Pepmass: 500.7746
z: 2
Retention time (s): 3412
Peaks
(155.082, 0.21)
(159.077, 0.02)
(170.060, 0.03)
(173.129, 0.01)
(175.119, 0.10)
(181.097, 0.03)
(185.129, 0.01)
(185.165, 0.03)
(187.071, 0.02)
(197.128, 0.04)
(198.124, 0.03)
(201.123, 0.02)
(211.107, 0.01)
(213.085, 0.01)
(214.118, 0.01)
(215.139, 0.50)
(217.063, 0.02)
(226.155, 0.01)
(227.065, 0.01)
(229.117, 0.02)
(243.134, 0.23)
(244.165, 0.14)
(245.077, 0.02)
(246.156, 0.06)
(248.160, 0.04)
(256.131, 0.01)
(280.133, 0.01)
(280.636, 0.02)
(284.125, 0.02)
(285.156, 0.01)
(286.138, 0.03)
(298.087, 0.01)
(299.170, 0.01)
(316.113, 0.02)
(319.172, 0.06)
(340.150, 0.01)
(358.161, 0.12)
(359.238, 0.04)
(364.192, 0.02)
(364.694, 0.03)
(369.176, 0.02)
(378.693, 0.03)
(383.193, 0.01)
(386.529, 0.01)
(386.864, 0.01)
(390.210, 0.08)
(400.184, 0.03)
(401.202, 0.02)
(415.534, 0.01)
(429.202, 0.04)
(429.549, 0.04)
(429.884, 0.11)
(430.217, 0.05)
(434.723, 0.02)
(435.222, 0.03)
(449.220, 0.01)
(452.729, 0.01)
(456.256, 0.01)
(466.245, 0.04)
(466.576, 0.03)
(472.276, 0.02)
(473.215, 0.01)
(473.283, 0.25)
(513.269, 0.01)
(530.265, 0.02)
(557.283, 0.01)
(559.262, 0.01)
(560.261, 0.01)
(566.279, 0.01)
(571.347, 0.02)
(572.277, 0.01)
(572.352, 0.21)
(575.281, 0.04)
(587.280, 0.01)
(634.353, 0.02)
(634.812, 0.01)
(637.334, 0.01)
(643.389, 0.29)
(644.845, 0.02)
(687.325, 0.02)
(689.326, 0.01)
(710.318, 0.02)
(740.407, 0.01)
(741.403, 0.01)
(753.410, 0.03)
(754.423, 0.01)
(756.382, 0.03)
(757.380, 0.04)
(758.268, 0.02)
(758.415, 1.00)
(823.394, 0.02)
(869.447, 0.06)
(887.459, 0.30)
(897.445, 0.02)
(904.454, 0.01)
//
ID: LEDAVNIAR
Confidence in the match: near certain, 99%
Alternative assignments: none in contention
Monoisotopic mass: 999.5349 Da | Precursor mass error: -0.3 ppm | Backbone bonds with an ion: 8 of 8 | Taxon: Aquifex aeolicus
Annotation: y_7 at 758.415, a_2 at 215.139, y_8 at 887.459, y_6 at 643.389, y_4 at 473.283, b_2 at 243.134, y_5 at 572.352, b_3 at 358.161, y_1 at 175.119, y_8-H2O at 869.447, y_2 at 246.156, b_4 at 429.202, y_3 at 359.238, int(DAV) at 286.138, int(DAVN) at 400.184, int(DA) at 187.071, int(ED) at 245.077, int(EDA) at 316.113, int(DA-CO) at 159.077, a_4 at 401.202, int(AVN) at 285.156, y_4-NH3 at 456.256, int(ED-H2O) at 227.065, int(IA) at 185.129, int(NIA) at 299.170, b_3-H2O at 340.150, y_7-H2O at 740.407, int(VN) at 214.118

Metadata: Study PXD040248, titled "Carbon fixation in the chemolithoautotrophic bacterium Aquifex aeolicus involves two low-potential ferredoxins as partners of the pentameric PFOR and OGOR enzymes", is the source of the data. Sample: Aquifex aeolicus. Recorded for this sample: strain: VF5; material: cells; medium: SME mineral medium with H2/CO2 and thiosulfate; time: late exponential phase; extract: soluble fraction. Enzyme used for proteolysis: trypsin. Mass spectrometer Q Exactive, fragmentation HCD.